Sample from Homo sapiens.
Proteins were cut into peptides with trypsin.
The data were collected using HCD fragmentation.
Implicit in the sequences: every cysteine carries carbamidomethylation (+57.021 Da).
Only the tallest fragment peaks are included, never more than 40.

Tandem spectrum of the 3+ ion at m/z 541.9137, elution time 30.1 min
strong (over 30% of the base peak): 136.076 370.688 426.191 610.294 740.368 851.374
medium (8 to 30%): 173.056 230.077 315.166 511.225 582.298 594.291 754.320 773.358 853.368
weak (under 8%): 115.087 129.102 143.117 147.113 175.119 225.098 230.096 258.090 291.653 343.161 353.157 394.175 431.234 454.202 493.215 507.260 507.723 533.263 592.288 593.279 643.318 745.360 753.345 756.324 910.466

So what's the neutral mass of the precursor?
Applying (m/z − 1.00728) × 3 yields 1622.719 Da.

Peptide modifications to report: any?
Negative.

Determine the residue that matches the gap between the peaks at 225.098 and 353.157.
The difference is 128.059, which corresponds to glutamine (Q), residue mass 128.059.

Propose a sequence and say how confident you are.
SHQTGVYPCSLCSK - 99%

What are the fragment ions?
- 147.113: y1
- 394.175: y3
- 507.260: y4
- 594.291: y5
- 754.320: y6
- 851.374: y7
- 426.191: y7++
- 507.723: y8++
- 225.098: b2
- 353.157: b3
- 454.202: b4
- 511.225: b5
- 610.294: b6
- 773.358: b7
- 129.102: y1-H2O
- 493.215: b5-H2O
- 592.288: b6-H2O
- 756.324: b7-NH3
- 582.298: a6
- 745.360: a7
- 230.096: internal-PC-CO
- 258.090: internal-PC
- 136.076: imm. Y

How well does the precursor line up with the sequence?
The expected m/z is 541.9133, making the error +0.7 ppm.